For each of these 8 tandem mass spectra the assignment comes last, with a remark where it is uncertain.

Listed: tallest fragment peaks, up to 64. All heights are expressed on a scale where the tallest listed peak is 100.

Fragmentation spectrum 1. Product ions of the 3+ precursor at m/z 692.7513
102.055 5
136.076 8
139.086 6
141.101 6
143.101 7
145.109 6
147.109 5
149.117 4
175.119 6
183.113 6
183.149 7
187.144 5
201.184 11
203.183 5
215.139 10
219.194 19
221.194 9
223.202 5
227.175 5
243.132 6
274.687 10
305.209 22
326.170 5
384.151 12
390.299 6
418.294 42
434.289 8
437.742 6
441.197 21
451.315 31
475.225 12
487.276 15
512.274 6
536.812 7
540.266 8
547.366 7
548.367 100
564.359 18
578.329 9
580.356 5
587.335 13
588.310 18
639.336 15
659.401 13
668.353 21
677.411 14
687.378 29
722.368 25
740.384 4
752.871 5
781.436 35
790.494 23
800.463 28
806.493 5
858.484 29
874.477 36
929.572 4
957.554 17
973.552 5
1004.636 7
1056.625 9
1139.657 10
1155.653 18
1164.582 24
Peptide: (+304.21)-IP(+15.99)LDDVVTILEPK(+304.21), 55%
Fragment annotation:
102.055	Imm-E
274.687	y2^2
305.209	intact tag
390.299	a1
418.294	b1
434.289	y1-NH3
451.315	y1
548.367	y2
659.401	y9^2
677.411	y3
790.494	y4
874.477	b5
973.552	b6
1004.636	y6
1155.653	b8-H2O

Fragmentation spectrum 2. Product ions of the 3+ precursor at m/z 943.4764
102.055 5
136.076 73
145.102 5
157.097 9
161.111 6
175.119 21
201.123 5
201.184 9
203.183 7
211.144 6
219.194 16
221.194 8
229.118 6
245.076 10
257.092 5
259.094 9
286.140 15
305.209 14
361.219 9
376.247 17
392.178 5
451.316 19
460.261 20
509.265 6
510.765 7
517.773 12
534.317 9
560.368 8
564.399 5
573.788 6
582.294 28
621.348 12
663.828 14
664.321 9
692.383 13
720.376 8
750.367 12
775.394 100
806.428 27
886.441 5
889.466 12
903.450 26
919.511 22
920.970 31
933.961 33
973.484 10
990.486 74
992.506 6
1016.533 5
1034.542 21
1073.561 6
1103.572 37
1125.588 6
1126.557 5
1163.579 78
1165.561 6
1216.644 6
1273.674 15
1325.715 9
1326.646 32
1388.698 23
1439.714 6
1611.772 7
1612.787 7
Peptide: (+304.21)-ASASANLDEYIDGLLSQPSTESVR at M+1, 99%
Fragment annotation:
102.055	Imm-E
136.076	Imm-Y
175.119	y1
201.123	int(LS)
229.118	int(LD)
245.076	int(DE)
286.140	int(IDG)
305.209	intact tag
361.219	y3
376.247	b1
392.178	int(YID)
534.317	b3
621.348	b4
692.383	b5
775.394	y7
806.428	b6
903.450	y8
919.511	b7
990.486	y9
1016.533	b8-H2O
1034.542	b8
1103.572	y10
1163.579	b9
1216.644	y11
1273.674	y12
1326.646	b10
1388.698	y13
1439.714	b11
1611.772	b13
1612.787	b13 M+1

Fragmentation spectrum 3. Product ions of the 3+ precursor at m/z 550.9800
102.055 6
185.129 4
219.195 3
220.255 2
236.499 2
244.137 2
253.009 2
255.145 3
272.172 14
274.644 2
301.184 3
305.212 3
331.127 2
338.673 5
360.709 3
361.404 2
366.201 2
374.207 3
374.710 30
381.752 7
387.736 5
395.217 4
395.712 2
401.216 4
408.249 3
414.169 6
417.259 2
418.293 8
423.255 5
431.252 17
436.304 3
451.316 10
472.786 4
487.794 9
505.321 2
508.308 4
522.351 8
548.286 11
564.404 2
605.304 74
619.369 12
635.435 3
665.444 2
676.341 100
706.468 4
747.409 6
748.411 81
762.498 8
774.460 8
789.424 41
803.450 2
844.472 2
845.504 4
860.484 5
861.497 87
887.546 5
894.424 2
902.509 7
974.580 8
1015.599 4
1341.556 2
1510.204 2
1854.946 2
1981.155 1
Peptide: (+304.21)-LSNELIAGFEPR at M+1, 99%
Fragment annotation:
102.055	Imm-E
185.129	int(IA)
255.145	y2-NH3
272.172	y2
274.644	y4^2
305.212	intact tag
331.127	int(SNE)
338.673	y6^2
395.217	y7^2
401.216	y3
418.293	b1
505.321	b2
548.286	y4
605.304	y5
619.369	b3
676.341	y6
748.411	b4
789.424	y7
844.472	b5-NH3
861.497	b5
902.509	y8
974.580	b6

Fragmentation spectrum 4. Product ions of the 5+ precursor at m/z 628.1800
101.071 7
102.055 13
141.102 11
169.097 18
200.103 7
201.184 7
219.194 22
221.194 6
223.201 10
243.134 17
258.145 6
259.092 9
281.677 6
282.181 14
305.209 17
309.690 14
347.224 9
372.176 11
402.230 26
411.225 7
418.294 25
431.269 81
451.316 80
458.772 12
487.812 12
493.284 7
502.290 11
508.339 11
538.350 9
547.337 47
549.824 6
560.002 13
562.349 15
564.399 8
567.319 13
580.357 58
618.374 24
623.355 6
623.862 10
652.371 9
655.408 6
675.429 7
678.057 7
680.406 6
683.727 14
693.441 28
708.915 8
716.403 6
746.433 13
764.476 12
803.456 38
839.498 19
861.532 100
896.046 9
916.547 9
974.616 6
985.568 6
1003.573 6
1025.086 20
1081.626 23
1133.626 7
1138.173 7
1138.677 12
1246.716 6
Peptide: (+304.21)-LEAQGLSLEK(+304.21)IEQ(+0.98)ILPALEK(+304.21) at M+1, 85%
Fragment annotation:
101.071	Imm-Q
102.055	Imm-E
141.102	int(PA-CO)
169.097	int(PA)
200.103	int(AQ)
243.134	int(LE)
258.145	int(GLS)
259.092	int(EQ(+0.98))
281.677	y2-H2O^2
282.181	int(LPA)
305.209	intact tag
347.224	y3^2
372.176	int(IEQ(+0.98))
411.225	int(PALE)
418.294	b1
431.269	y5^2
451.316	y1
487.812	y6^2
547.337	b2
562.349	y2-H2O
580.357	y2
618.374	b3
675.429	y3-H2O
693.441	y3
746.433	b4
764.476	y4
803.456	b5
839.498	b10^2
861.532	y5
896.046	b11^2
916.547	b6
974.616	y6
985.568	b7-H2O
1003.573	b7
1025.086	b13^2
1081.626	b14^2
1138.173	b15^2
1138.677	b15^2 M+1

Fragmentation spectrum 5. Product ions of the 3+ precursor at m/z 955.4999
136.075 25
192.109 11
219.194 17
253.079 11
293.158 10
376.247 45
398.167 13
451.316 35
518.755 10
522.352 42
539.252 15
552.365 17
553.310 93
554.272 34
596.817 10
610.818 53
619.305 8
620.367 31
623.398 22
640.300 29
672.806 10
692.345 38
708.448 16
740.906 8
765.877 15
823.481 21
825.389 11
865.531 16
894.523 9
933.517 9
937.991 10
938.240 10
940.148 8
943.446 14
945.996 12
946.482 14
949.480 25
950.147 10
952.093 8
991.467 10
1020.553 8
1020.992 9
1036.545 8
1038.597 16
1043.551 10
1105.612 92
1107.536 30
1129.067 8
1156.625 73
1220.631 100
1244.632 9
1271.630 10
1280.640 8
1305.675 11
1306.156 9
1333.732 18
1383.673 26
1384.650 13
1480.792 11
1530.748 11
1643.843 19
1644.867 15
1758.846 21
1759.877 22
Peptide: (+304.21)-APFPDM(+15.99)GAIYFLDPNADSVAK(+304.21) at M+1, 95%
Fragment annotation:
136.075	Imm-Y
376.247	b1
398.167	int(DPNA)
451.316	y1
522.352	y2
539.252	int(YFLD)
553.310	y8^2
610.818	y9^2
620.367	b3
708.448	y4
740.906	y11^2
823.481	y5
894.523	y6
949.480	prec-NH3^3
1105.612	y8
1107.536	b8
1156.625	b9-CH4SO
1220.631	b9
1244.632	y20^2
1333.732	y10
1383.673	b10
1480.792	y11
1530.748	b11
1643.843	b12
1758.846	b13

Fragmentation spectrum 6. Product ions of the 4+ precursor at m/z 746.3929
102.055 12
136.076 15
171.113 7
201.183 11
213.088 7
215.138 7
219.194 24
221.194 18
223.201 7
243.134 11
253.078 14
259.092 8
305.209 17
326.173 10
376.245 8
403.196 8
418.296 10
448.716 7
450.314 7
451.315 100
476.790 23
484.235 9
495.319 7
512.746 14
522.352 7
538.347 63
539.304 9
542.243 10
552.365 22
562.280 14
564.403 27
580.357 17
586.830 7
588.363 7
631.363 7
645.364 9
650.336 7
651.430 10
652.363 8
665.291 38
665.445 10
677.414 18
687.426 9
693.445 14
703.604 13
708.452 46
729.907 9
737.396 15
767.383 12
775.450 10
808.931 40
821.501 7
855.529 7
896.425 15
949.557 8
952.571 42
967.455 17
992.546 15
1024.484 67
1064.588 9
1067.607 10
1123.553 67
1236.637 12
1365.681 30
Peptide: (+304.21)-AFEN(+0.98)EAGVIQPTGFFDPFGLSK(+304.21) at M+2, 90%
Fragment annotation:
102.055	Imm-E
171.113	int(GL)
213.088	int(DP)
305.209	intact tag
376.245	b1
403.196	int(PTGF)
451.315	y1
476.790	y6^2
495.319	a2
538.347	y2
651.430	y3
652.363	b3
665.291	int(PTGFFD)
708.452	y4
767.383	b4
808.931	y12^2
896.425	b5
952.571	y6
967.455	b6
1024.484	b7
1067.607	y7
1123.553	b8
1236.637	b9

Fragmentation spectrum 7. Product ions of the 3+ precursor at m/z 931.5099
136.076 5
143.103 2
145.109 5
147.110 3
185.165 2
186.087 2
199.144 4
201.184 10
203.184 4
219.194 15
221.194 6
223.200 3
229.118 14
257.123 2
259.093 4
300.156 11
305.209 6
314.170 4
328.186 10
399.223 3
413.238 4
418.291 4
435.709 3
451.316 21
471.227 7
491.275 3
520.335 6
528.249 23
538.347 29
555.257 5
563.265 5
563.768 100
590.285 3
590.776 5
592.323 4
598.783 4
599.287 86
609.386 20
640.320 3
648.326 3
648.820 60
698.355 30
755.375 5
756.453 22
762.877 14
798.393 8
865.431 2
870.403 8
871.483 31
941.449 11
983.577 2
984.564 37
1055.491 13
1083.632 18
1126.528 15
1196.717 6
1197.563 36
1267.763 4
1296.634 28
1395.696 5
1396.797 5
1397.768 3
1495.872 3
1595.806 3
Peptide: (+304.21)-GETYDANAAVVEALVLDFASK(+304.21) at M+1, 99%
Fragment annotation:
136.076	Imm-Y
186.087	int(AN)
199.144	int(VV)
229.118	int(VE)
257.123	int(ANA)
300.156	int(VEA)
305.209	intact tag
314.170	int(EAL)
328.186	int(VVE)
399.223	int(AVVE)
413.238	int(VEAL)
451.316	y1
491.275	b2
520.335	y2-H2O
538.347	y2
592.323	b3
609.386	y3
756.453	y4
871.483	y5
941.449	b6
984.564	y6
1055.491	b7
1083.632	y7
1126.528	b8
1196.717	y8
1197.563	b9
1267.763	y9
1296.634	b10
1395.696	b11
1396.797	y10
1495.872	y11

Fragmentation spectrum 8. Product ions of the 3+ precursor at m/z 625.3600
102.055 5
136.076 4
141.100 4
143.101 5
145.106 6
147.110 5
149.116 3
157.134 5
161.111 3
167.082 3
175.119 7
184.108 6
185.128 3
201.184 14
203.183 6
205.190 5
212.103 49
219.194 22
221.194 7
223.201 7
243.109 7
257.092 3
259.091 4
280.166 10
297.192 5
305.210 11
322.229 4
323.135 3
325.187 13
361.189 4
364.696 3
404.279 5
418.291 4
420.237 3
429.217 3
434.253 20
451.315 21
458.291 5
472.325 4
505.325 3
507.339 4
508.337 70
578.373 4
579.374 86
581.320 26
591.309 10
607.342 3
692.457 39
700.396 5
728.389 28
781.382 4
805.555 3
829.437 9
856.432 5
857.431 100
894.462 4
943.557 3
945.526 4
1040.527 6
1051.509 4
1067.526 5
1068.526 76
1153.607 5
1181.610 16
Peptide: (+304.21)-EFFEPNILAGK(+304.21) at M+1, 99%
Fragment annotation:
102.055	Imm-E
157.134	int(LA-CO)
184.108	int(PN-CO)
185.128	int(LA)
212.103	int(PN)
305.210	intact tag
325.187	int(PNI)
434.253	b1
451.315	y1
508.337	y2
579.374	y3
581.320	b2
692.457	y4
700.396	a3
728.389	b3
829.437	a4
857.431	b4
1040.527	a6
1068.526	b6
1153.607	a7
1181.610	b7

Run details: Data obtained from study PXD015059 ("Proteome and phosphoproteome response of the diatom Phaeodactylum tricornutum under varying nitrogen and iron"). Sampled organism(s): Phaeodactylum tricornutum. Enzyme used for proteolysis: trypsin. Acquisition was done on LTQ Orbitrap Velos.